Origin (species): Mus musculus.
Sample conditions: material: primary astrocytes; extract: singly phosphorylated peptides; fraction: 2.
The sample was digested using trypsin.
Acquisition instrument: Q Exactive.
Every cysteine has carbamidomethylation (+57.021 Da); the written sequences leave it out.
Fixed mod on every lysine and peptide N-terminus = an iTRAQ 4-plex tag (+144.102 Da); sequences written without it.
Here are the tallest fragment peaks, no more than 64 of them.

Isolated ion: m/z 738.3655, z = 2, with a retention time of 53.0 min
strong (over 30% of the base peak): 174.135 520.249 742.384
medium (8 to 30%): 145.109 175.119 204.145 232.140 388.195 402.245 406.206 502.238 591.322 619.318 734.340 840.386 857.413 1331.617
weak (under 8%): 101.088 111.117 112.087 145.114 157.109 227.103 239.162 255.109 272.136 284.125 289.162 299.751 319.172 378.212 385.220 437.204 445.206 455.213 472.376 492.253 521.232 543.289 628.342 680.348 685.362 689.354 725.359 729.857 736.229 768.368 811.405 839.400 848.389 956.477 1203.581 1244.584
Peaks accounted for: 175.12 is y1, 857.41 is y8, 956.48 is y9, 1244.58 is y12, 232.14 is b1, 319.17 is b2, 406.21 is b3, 520.25 is b4, 619.32 is b5, 157.11 is y1-H2O, 272.14 is y2-H2O, 385.22 is y3-H2O, 725.36 is y7-H2O, 839.40 is y8-H2O, 840.39 is y8-NH3, 388.20 is b3-H2O, 502.24 is b4-H2O, 204.15 is a1, 378.21 is a3, 492.25 is a4, 591.32 is a5, 729.86 is precursor-NH3^2, 227.10 is internal-PE, 284.13 is internal-GPE, 455.21 is internal-PELD, 112.09 is imm R-NH3, 145.11 is tag ion
Plausible peptides: {"SSSNVNGGPELDR": "almost certain, 99%"}
Molecular formula: C56[13C]3H98N19[15N]O24 | Precursor mass error: +2.1 ppm | Explained intensity: 49% | Cleavages seen: 6 of 12 | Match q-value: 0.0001 | Taxon: Mus musculus | Observed mass: 1474.716 Da | Stretches of unproven order: N6-D12